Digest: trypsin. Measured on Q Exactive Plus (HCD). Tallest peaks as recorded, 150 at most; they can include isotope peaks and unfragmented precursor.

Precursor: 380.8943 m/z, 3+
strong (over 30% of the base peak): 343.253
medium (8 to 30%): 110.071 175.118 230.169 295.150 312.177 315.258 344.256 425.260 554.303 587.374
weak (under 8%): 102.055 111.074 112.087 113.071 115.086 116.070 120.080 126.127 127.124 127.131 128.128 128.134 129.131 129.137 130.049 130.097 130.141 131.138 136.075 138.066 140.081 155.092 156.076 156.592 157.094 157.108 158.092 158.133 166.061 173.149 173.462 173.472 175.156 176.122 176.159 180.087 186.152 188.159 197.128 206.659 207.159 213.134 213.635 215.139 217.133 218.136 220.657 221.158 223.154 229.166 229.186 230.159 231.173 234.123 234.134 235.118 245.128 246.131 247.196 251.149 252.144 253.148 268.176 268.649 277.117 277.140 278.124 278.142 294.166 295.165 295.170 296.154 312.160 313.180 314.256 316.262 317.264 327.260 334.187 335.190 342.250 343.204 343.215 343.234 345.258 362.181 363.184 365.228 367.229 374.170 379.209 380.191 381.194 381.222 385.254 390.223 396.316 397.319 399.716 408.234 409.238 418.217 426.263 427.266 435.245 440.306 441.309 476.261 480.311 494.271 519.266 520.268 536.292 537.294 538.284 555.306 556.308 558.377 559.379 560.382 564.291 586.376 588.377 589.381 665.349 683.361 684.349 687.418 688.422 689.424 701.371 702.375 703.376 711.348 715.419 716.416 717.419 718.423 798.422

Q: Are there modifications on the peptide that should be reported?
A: Yep: a TMT 6/10/11-plex tag on the N-terminus.

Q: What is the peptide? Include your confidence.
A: (tmt)-IPFEIHR [secure]

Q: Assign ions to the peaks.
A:
175.118,y1
312.177,y2
156.592,y2²⁺
425.260,y3
213.134,y3²⁺
554.303,y4
701.371,y5
798.422,y6
399.716,y6²⁺
343.253,b1
440.306,b2
587.374,b3
716.416,b4
157.108,y1-H2O
158.092,y1-NH3
294.166,y2-H2O
295.150,y2-NH3
408.234,y3-NH3
536.292,y4-H2O
268.649,y4-H2O²⁺
683.361,y5-H2O
684.349,y5-NH3
315.258,a1
559.379,a3
688.422,a4
217.133,int. PF-CO
223.154,int. IH-CO
245.128,int. PF
251.149,int. IH
277.117,int. FE
362.181,int. EIH-H2O
374.170,int. PFE
380.191,int. EIH
102.055,immonium E
110.071,immonium H
112.087,immonium R-NH3
120.080,immonium F
230.169,whole tag
126.127,tag reporter
127.124,tag reporter
127.131,tag reporter
128.128,tag reporter
128.134,tag reporter
129.131,tag reporter
129.137,tag reporter
130.141,tag reporter
131.138,tag reporter
111.074,immonium H isotope
157.094,y2²⁺ isotope
176.122,y1 isotope
213.635,y3²⁺ isotope
218.136,int. PF-CO isotope
231.173,whole tag isotope
246.131,int. PF isotope
295.170,y2-H2O isotope
296.154,y2-NH3 isotope
313.180,y2 isotope
316.262,a1 isotope
317.264,a1 2nd isotope
344.256,b1 isotope
345.258,b1 2nd isotope
363.184,int. EIH-H2O isotope
381.194,int. EIH isotope
409.238,y3-NH3 isotope
426.263,y3 isotope
427.266,y3 2nd isotope
441.309,b2 isotope
537.294,y4-H2O isotope
555.306,y4 isotope
556.308,y4 2nd isotope
560.382,a3 isotope
588.377,b3 isotope
589.381,b3 2nd isotope
689.424,a4 isotope
702.375,y5 isotope
703.376,y5 2nd isotope
717.419,b4 isotope
718.423,b4 2nd isotope